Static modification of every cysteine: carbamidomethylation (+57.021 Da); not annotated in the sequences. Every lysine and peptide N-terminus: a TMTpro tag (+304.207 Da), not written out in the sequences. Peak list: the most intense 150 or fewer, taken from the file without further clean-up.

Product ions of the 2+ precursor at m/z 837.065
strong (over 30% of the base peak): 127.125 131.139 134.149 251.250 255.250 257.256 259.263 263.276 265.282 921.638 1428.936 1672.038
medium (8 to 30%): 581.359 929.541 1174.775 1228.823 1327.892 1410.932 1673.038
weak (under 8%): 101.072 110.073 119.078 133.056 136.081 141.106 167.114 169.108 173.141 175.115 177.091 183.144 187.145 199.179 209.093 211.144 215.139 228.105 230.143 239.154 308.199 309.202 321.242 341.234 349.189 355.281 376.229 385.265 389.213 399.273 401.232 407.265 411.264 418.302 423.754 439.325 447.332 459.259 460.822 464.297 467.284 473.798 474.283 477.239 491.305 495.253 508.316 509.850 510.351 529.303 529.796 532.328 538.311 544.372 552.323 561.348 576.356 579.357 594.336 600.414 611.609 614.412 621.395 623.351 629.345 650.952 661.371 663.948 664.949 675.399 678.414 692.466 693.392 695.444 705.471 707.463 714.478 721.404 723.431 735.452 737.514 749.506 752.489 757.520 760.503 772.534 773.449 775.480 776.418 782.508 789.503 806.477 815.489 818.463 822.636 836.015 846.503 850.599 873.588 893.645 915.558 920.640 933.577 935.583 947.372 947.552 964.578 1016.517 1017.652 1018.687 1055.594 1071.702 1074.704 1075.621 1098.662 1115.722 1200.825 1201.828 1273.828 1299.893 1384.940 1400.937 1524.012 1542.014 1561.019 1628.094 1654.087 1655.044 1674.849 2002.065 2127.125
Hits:
* KLAPPLVTLL (confidence 0.99)
Modifications: only the fixed ones
Calculated monoisotopic mass: 1672.1148 Da
Matched intensity: 33%
Bonds covered: 8 of 9
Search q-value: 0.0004
Precursor neutral mass: 1672.115 Da
Termini: one end was not made by the enzyme
Order not shown by the fragments: P5-L6
Fragment annotation:
127.125	reporter
131.139	reporter
134.149	reporter
407.265	int(PPLV)
621.395	int(PPLVTL)
737.514	b1
752.489	y7
850.599	b2
893.645	a3
921.638	b3
1018.687	b4
1200.825	a6
1201.828	a6 13C
1228.823	b6
1299.893	a7
1327.892	b7
1400.937	a8
1410.932	b8-H2O
1428.936	b8
1524.012	b9-H2O
1542.014	b9

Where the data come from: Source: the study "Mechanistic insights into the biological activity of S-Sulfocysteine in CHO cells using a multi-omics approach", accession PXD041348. The analysed material came from Cricetulus griseus. Sample details: run type: fraction series; strain: CHO-K1 GS; material: cells; extract: tryptic peptides, high pH reversed-phase fraction; fraction: fraction 4. Protease: trypsin. MS/MS acquired on timsTOF Pro.